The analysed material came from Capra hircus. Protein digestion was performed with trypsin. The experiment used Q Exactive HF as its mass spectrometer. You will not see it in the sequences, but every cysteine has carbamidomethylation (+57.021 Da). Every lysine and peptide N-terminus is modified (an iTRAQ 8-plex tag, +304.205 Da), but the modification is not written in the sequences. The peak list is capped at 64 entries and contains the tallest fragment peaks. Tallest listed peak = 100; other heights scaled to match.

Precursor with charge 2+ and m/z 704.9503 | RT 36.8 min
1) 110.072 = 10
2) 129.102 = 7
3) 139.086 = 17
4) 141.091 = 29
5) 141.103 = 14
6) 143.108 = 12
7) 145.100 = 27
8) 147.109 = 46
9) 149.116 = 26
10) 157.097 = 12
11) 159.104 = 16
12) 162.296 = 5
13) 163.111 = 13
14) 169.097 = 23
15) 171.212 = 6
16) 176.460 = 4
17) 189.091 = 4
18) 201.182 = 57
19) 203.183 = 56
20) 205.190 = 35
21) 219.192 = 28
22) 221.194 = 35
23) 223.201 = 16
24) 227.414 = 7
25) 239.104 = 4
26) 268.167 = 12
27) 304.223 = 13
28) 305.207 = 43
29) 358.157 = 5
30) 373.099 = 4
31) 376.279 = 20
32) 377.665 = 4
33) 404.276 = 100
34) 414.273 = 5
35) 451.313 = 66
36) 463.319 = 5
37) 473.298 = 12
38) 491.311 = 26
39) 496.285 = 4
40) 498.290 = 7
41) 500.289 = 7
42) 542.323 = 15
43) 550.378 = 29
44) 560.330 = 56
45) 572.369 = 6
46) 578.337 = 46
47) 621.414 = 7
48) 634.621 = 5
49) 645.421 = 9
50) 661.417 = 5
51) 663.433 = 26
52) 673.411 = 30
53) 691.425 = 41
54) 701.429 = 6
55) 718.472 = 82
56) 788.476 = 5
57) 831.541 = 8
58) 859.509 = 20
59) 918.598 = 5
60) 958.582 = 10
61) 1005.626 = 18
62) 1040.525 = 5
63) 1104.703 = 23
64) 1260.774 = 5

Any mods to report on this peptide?
No.

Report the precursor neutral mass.
Neutral mass = 2 × (m/z − 1.00728) = 1407.886 Da.

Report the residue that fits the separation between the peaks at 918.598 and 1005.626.
Measured gap 87.028 versus residue mass 87.032: a match to serine (S).

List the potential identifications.
VSSLPAVK
Estimated probability: 99%

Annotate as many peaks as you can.
  451.313 y1
  550.378 y2
  621.414 y3
  718.472 y4
  831.541 y5
  918.598 y6
  1005.626 y7
  404.276 b1
  491.311 b2
  578.337 b3
  691.425 b4
  788.476 b5
  859.509 b6
  958.582 b7
  473.298 b2-H2O
  560.330 b3-H2O
  673.411 b4-H2O
  376.279 a1
  463.319 a2
  663.433 a4
  169.097 PA internal

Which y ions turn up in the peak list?
y1, y2, y3, y4, y5, y6 and y7.

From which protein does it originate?
Glutathione S-transferase (A0A8C2P869), residues 189 to 196 (shared; other genes: 1).